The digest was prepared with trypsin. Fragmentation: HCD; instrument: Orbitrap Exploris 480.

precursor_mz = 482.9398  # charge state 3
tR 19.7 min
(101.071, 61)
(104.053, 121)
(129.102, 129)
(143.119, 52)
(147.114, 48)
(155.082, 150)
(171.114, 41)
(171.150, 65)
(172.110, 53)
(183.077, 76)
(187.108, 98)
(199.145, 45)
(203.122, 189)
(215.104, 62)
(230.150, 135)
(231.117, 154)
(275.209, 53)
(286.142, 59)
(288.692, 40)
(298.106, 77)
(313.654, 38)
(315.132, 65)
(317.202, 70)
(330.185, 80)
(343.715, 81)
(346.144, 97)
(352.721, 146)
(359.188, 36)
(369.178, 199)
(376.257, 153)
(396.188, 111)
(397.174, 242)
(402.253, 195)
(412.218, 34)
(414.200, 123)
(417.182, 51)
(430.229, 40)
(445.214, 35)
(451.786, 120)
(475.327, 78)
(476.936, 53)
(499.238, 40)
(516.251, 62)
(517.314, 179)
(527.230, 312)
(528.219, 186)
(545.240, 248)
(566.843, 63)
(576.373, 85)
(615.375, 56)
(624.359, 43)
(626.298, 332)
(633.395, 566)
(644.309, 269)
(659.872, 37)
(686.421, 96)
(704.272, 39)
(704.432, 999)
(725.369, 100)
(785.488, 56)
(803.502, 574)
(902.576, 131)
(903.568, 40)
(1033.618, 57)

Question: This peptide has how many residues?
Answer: The peptide is 14 residues long.

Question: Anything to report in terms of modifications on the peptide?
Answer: None to report.

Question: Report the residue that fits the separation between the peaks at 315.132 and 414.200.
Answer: The peaks are 99.068 apart, matching valine (V) with residue mass 99.068.

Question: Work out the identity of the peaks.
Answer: y1 147.114, y2 275.209, y3 376.257, y4 475.327, y5 576.373, y5²⁺ 288.692, y6 633.395, y6²⁺ 317.202, y7 704.432, y7²⁺ 352.721, y8 803.502, y8²⁺ 402.253, y9 902.576, y9²⁺ 451.786, y10 1033.618, y10²⁺ 517.314, y11²⁺ 566.843, y12²⁺ 624.359, y13²⁺ 659.872, b3 315.132, b4 414.200, b5 545.240, b6 644.309, y1-H2O 129.102, y7-H2O 686.421, y7-H2O²⁺ 343.715, y8-H2O 785.488, b2-NH3 183.077, b3-NH3 298.106, b4-H2O 396.188, b4-NH3 397.174, b5-H2O 527.230, b5-NH3 528.219, b6-H2O 626.298, b7-H2O 725.369, a1 101.071, a2 172.110, precursor-H2O³⁺ 476.936, internal-VA-CO 143.119, internal-VA 171.114, internal-VV-CO 171.150, internal-DV-CO 187.108, internal-VV 199.145, internal-VM-CO 203.122, internal-DV 215.104, internal-TK 230.150, internal-VM 231.117, internal-ADV 286.142, internal-VMV 330.185, internal-DVM 346.144, internal-ADVM 417.182, internal-DVMV 445.214, Imm-M 104.053

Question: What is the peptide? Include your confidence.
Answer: QADVMVVAGTVTKK 99%

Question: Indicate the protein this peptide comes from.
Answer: NADH-quinone oxidoreductase subunit B (nuoB, A0A6N7IQ60, Desulfofundulus thermobenzoicus), residues 65 to 78.

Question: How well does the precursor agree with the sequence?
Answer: By calculation the m/z is 482.9377, which means an error of +4.4 ppm.